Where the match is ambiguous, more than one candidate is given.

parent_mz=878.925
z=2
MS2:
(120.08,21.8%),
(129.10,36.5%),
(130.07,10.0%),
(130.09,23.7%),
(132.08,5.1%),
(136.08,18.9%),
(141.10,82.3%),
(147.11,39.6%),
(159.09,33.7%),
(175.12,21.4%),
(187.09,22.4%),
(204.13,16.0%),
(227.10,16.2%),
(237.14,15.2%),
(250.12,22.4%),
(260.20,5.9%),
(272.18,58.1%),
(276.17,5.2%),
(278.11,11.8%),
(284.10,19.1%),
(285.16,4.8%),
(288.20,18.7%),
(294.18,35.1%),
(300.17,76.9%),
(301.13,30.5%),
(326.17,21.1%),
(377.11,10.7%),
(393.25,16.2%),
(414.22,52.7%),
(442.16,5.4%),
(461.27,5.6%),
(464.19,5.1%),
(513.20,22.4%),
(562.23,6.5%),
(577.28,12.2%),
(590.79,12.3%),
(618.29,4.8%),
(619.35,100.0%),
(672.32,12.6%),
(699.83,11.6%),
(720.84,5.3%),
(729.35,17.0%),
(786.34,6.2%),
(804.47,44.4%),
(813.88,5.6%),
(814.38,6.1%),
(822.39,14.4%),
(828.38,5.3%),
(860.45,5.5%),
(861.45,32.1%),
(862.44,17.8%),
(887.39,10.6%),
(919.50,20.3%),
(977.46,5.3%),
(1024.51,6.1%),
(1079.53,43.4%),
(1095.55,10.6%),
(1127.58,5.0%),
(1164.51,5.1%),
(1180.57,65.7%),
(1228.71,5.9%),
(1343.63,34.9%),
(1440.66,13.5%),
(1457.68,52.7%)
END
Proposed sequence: IWNYTC[Carbamidomethyl]DGKPEVFK, 99%
Modified residues: carbamidomethylation on C6
Elemental formula: C81H117N19O23S
Calculated monoisotopic mass: 1755.8290 Da
Share of listed intensity explained: 72%
Backbone bonds with an ion: 12 of 13
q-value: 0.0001
Measured neutral mass: 1755.835 Da
Stretches of unproven order: G8-K9
Explained peaks: immonium F (120.08); y1-18 (129.10); y1-17 (130.09); immonium Y (136.08); y1 (147.11); immonium W (159.09); int(PE) (227.10); int(NY-28) (250.12); a2 (272.18); y2-18 (276.17); int(NY) (278.11); y2 (294.18); b2 (300.17); int(WN) (301.13); int(PEV) (326.17); int(TC[Carbamidomethyl]D) (377.11); y3 (393.25); b3 (414.22); int(WNY) (464.19); b4 (577.28); y10(2+) (590.79); b10(2+) (618.29); y5 (619.35); y11(2+) (672.32); y12-17(2+) (720.84); y12(2+) (729.35); y7 (804.47); y13-17(2+) (813.88); y13-17(2+)+i (814.38); y13(2+) (822.39); y8 (919.50); y9 (1079.53); y10 (1180.57); y11 (1343.63); y12-17 (1440.66); y12 (1457.68)

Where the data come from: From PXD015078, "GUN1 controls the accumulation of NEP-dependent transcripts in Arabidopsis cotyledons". The analysed material came from Arabidopsis thaliana. Sample details: strain: Col-0; genotype: wild type; material: seedlings (cotyledons); treatment: none (no lincomycin); time: 6 days after sowing; extract: soluble protein fraction. Proteolysis: trypsin. MS instrument: Q Exactive.